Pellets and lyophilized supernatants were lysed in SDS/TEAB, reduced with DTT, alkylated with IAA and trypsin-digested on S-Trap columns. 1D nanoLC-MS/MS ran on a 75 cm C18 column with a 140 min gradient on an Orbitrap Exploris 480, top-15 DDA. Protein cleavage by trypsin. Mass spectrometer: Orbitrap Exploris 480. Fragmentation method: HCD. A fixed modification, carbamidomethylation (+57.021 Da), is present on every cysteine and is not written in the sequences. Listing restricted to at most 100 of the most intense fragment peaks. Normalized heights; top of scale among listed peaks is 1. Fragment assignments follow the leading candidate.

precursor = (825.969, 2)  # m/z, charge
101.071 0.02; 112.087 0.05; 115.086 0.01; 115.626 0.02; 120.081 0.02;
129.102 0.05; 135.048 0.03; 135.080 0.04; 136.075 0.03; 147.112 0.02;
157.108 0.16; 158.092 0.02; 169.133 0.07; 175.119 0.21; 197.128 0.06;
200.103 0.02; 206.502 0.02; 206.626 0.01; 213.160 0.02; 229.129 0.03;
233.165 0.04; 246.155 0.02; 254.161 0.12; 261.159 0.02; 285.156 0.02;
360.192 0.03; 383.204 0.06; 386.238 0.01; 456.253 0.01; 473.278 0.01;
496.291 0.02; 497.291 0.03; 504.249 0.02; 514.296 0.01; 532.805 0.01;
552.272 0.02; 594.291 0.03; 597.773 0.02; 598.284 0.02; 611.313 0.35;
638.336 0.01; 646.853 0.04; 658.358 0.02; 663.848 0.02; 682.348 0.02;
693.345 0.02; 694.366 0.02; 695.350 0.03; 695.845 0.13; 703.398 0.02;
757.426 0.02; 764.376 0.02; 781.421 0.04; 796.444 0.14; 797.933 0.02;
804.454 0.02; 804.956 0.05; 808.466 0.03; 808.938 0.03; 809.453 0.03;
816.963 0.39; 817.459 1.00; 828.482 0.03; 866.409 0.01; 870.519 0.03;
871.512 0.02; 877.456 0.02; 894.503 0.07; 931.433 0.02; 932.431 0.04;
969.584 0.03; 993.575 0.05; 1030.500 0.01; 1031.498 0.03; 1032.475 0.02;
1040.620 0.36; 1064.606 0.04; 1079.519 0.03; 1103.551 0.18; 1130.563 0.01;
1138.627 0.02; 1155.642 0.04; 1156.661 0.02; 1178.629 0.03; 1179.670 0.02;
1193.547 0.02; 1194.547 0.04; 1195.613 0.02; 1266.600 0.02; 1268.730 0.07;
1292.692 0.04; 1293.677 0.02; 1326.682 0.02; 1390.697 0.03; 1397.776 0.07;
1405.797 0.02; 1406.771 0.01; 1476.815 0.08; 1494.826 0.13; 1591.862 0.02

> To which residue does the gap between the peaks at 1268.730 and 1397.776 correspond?
The gap amounts to 129.046; the matching residue is glutamate (E) at residue mass 129.043.

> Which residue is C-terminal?
The residue is arginine (R).

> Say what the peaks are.
- 175.119: y1+ +R
- 246.155: y2+ +A
- 473.278: y4+ +NI
- 658.358: y6+ +AN
- 757.426: y7+ +V
- 870.519: y8+ +I
- 969.584: y9+ +V
- 1040.620: y10+ +A
- 1155.642: y11+ +D
- 1268.730: y12+ +L
- 1397.776: y13+ +E
- 1494.826: y14+ +P
- 254.161: b2+ +RP
- 383.204: b3+ +E
- 496.291: b4+ +L
- 611.313: b5+ +D
- 682.348: b6+ +A
- 781.421: b7+ +V
- 894.503: b8+ +I
- 993.575: b9+ +V
- 497.291: b9++
- 1064.606: b10+ +A
- 532.805: b10++
- 1292.692: b12+ +NN
- 646.853: b12++
- 1405.797: b13+ +I
- 703.398: b13++
- 1476.815: b14+ +A
- 157.108: y1-H2O+
- 158.092: y1-NH3+
- 229.129: y2-NH3+
- 456.253: y4-NH3+
- 1138.627: y11-NH3+
- 594.291: b5-NH3+
- 638.336: b12-NH3++
- 816.963: precursor-H2O++
- 817.459: precursor-NH3++
- 213.160: int VI
- 285.156: int VAN
- 112.087: imm(R-NH3)

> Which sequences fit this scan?
1) RPELDAVIVANNIAR	99%

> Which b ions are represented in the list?
b2, b3, b4, b5, b6, b7, b8, b9, b10, b12, b13 and b14.